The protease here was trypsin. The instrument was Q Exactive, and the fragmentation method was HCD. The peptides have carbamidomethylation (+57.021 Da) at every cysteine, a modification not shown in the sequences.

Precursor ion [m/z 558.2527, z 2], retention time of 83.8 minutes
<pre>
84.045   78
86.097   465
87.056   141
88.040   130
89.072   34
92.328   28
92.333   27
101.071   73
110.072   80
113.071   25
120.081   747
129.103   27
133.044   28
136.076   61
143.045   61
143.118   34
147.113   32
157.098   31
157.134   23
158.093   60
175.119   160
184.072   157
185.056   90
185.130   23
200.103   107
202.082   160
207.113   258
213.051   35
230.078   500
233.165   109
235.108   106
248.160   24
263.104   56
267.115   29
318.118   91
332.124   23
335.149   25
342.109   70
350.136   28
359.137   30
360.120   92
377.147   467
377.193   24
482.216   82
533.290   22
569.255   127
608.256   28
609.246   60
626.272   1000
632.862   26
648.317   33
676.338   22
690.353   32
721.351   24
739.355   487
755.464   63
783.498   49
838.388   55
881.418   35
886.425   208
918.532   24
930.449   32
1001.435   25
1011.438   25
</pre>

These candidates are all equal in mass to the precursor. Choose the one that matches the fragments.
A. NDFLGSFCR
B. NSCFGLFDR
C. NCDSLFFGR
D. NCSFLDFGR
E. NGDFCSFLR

Option A: NDFLGSFCR. Match counts for b and y ions: 9 for A, 3 for B, 2 for C, 2 for D and 2 for E.

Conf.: 0.99
Peaks accounted for:
626.272 → y5
120.081 → immonium F
230.078 → b2
739.355 → y6
377.147 → b3
86.097 → immonium L/I
207.113 → SF-28 internal
886.425 → y7
175.119 → y1
202.082 → a2
87.056 → a1
88.040 → immonium D
569.255 → y4
235.108 → SF internal
360.120 → b3-17
482.216 → y3
609.246 → y5-17
158.093 → y1-17
263.104 → DF internal
213.051 → b2-17
359.137 → b3-18
133.044 → immonium C(cam)
608.256 → y5-18
335.149 → y2
721.351 → y6-18